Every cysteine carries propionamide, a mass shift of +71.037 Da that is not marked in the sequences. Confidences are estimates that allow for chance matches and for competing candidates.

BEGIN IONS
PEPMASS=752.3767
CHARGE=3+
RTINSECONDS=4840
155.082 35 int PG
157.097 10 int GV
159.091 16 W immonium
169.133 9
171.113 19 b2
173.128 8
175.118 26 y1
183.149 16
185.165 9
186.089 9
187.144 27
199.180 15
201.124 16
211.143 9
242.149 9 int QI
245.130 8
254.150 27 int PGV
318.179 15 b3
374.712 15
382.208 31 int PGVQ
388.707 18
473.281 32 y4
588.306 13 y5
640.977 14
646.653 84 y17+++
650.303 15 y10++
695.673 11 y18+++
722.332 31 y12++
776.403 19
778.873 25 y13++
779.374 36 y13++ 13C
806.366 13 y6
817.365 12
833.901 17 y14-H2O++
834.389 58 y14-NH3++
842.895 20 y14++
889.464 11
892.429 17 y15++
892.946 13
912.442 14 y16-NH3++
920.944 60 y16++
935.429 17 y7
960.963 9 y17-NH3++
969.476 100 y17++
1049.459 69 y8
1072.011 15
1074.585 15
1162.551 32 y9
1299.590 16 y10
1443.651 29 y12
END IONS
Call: LGFPGVQIGSHINEW[Dioxidation]DLNAR, fairly confident, 90%
Monoisotopic mass: 2254.1131 Da; Precursor mass error: -2.1 ppm; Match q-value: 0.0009; From protein: 2-amino-3-carboxymuconate-6-semialdehyde decarboxylase (ACMSD, Q0II68); Protein positions: 136-155; Protein's organism: Bos taurus

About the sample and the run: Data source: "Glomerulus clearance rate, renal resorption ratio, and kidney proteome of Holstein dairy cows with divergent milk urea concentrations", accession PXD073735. Organism(s): Bos taurus. Sample conditions: strain: German Holstein; material: kidney cortex and medulla; medium: total mixed ration, 15% crude protein. Protein digestion was performed with trypsin. Spectrometer: Q Exactive HF.